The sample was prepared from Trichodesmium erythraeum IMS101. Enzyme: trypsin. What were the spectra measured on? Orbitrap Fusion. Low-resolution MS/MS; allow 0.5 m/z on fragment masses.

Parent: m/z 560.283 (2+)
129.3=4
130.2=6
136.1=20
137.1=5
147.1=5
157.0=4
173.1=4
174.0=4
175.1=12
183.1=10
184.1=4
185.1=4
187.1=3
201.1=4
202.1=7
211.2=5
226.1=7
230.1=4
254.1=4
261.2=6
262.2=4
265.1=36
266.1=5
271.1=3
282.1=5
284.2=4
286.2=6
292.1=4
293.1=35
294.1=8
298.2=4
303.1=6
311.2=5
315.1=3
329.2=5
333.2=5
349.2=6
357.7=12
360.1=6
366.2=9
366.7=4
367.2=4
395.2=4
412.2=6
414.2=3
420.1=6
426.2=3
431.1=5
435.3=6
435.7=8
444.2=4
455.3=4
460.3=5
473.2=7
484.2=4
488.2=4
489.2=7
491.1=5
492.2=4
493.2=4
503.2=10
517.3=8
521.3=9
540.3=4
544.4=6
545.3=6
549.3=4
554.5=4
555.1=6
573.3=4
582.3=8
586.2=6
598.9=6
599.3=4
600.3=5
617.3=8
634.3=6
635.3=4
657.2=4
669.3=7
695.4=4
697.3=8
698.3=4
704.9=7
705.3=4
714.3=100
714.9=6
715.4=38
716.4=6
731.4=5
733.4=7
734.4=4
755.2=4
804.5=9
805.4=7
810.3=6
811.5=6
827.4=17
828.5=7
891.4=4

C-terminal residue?
The residue is arginine (R).

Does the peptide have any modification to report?
Modifications to report: none.

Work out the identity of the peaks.
y1 (175.1), y2 (303.1), y3 (489.2), y4 (617.3), y5 (714.3), y5++ (357.7), y6 (827.4), b2 (293.1), b4 (503.2), y1-H2O (157.0), y2-NH3 (286.2), y4-NH3 (600.3), y5-NH3 (697.3), a2 (265.1), y5-NH3 isotope (698.3), y6 isotope (828.5)

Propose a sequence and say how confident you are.
YEIPQWQR
Probability: 99%

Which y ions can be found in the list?
y1, y2, y3, y4, y5 and y6.